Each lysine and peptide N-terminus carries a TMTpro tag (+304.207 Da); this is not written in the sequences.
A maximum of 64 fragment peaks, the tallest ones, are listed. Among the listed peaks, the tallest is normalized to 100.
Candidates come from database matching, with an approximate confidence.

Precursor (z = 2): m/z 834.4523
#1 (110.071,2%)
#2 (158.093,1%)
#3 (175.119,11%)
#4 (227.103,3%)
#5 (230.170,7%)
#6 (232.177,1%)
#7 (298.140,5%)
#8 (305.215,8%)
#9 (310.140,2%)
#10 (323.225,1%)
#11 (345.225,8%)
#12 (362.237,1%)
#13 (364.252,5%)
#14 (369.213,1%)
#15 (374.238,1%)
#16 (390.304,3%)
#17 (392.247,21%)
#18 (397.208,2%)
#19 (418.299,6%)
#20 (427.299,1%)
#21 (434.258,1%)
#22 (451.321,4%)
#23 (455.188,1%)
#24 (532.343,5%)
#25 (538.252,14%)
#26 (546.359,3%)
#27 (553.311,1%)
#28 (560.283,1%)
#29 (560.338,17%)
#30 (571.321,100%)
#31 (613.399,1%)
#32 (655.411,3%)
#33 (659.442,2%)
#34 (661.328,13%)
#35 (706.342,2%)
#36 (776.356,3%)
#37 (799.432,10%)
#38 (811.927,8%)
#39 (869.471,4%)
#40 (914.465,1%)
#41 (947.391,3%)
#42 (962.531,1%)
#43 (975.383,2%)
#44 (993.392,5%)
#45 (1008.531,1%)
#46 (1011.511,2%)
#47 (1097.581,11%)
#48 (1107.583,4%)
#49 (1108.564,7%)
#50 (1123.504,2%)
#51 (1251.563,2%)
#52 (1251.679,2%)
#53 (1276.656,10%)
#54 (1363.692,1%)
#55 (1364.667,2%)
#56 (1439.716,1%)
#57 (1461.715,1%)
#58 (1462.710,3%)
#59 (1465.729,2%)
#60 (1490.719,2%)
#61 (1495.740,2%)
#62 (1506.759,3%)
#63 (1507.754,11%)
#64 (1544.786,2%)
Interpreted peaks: y(5) = 571.321, b(1) = 392.247, b(3) = 560.338, PPDLD internal = 538.252, y(1) = 175.119, b(8) = 1097.581, y(12) = 1276.656, y(7) = 799.432, y(3) = 345.225, cleaved tag = 305.215, y(10) = 1108.564, a(1) = 364.252, a(3) = 532.343, PEA internal = 298.140, b(6) = 869.471, PE internal = 227.103, y(9) = 1011.511, PEAV internal = 397.208, PPD internal = 310.140, y(5)-18 = 553.311, y(1)-17 = 158.093, y(8) = 914.465
Rank 1: SPAPPDLDPEAVR (high, 99%)
Mods: only the fixed ones
Precursor mass error: +3.0 ppm
Cleavages seen: 8 of 12
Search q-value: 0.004
Organism: Mus musculus
Measured neutral mass: 1666.890 Da
Cleavage: one end was not made by the enzyme

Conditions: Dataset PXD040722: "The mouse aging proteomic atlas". This one is from Mus musculus. Experimental condition: strain: C57BL/6J; genotype: wild type; mixed in run: ages 6, 15, 24 and 30 months. Cleaved with trypsin. Spectra from Orbitrap Fusion Lumos.